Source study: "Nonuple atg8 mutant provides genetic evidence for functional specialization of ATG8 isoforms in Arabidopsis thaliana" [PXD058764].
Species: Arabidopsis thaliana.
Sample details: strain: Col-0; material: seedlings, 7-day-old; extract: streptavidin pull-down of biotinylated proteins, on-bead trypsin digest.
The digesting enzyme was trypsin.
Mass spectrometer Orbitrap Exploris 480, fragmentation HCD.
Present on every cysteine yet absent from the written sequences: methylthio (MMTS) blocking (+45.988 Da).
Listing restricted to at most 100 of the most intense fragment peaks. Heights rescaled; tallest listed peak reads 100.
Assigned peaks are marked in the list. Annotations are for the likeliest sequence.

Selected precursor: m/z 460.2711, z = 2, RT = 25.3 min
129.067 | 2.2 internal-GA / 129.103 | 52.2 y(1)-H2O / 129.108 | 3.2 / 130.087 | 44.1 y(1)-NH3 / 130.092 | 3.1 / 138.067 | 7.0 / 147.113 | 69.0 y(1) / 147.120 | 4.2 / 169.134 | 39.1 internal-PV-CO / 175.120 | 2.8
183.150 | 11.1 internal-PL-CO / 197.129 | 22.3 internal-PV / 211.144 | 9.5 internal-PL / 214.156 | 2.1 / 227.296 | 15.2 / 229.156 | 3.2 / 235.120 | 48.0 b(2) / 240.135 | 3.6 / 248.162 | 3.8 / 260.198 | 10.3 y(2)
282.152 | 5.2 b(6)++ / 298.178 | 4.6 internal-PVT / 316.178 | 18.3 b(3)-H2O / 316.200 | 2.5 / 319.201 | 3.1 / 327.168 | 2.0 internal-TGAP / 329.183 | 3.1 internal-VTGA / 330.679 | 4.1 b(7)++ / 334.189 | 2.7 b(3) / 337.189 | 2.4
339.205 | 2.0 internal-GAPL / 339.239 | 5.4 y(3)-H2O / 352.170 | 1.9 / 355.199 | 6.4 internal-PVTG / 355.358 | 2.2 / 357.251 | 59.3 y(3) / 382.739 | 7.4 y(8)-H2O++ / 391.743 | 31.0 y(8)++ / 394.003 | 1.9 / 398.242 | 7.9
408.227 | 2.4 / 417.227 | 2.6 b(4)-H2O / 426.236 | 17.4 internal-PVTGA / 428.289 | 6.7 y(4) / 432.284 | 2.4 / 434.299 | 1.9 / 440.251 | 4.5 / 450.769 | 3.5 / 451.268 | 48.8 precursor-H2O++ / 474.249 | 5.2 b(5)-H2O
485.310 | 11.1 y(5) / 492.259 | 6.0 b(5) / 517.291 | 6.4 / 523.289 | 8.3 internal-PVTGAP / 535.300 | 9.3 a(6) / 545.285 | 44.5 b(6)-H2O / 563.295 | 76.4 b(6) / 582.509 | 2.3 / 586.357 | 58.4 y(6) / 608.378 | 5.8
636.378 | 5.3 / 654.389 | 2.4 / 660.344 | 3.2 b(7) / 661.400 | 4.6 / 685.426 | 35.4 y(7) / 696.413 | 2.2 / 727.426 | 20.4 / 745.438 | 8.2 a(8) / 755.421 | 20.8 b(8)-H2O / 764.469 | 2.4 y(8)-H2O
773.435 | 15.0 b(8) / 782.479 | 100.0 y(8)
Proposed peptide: HPVTGAPLK 0.99
PTMs: none; Elemental formula: C42H70N12O11; Precursor error: -1.1 ppm; Bonds covered: 8 of 8; Neutral mass: 918.528 Da; Order not fixed by the main ion series: none